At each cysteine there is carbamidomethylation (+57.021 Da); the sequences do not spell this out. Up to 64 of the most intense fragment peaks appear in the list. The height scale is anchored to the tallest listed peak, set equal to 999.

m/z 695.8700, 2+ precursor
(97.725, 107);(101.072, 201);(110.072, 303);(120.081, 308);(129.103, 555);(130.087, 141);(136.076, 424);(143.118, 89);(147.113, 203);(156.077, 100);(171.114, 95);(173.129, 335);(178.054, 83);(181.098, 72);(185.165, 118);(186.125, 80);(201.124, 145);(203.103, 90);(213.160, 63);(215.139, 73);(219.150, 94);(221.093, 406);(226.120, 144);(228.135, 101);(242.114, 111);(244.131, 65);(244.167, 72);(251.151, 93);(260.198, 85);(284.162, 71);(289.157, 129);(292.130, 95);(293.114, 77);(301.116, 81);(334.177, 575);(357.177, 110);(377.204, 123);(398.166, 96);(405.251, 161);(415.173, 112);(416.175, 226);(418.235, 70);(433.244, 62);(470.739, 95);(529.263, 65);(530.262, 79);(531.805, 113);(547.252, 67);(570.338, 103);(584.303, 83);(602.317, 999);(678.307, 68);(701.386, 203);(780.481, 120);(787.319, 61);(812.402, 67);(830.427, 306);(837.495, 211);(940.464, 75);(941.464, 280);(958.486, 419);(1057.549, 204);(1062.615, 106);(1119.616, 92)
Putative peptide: YGLVQEVPQTEK
Confidence: 99%
Modified residues: none
Theoretical neutral mass: 1389.7140 Da
Precursor mass error: +8.2 ppm
Intensity explained: 58%
Bonds covered: 8 of 11
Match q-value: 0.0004
Protein match: GDP-mannose 4,6-dehydratase (NEMVEDRAFT_v1g248392, A7T0R9)
Location: 145-156
Order not shown by the fragments: Y1-G2, P8-Q9, T10-E11
Marked peaks: Imm-Q (101.072) | y_1-18 (129.103) | y_1-17 (130.087) | Imm-Y (136.076) | int(GL-28) (143.118) | y_1 (147.113) | int(GL) (171.114) | int(LV-28) (185.165) | int(LV) (213.160) | b_2 (221.093) | int(PQ) (226.120) | int(VQ) (228.135) | b_3 (334.177) | int(VQE) (357.177) | y_3 (377.204) | a_4 (405.251) | b_4 (433.244) | y_8-18^2+ (470.739) | y_5-18 (584.303) | y_5 (602.317) | y_6 (701.386) | y_7 (830.427) | y_8-17 (941.464) | y_8 (958.486) | y_9 (1057.549)

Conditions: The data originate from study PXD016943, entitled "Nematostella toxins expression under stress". The biological material was derived from Nematostella vectensis. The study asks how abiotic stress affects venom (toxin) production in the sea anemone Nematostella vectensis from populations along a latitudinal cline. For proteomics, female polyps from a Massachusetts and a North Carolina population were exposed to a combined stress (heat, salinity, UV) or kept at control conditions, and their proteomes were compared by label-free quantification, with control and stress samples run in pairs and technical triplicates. Sample conditions: material: whole polyps (3 females pooled); strain: North Carolina population; treatment: control (20 °C, normal conditions). Proteins were digested with trypsin. Instrument: Q Exactive (fragmentation by HCD).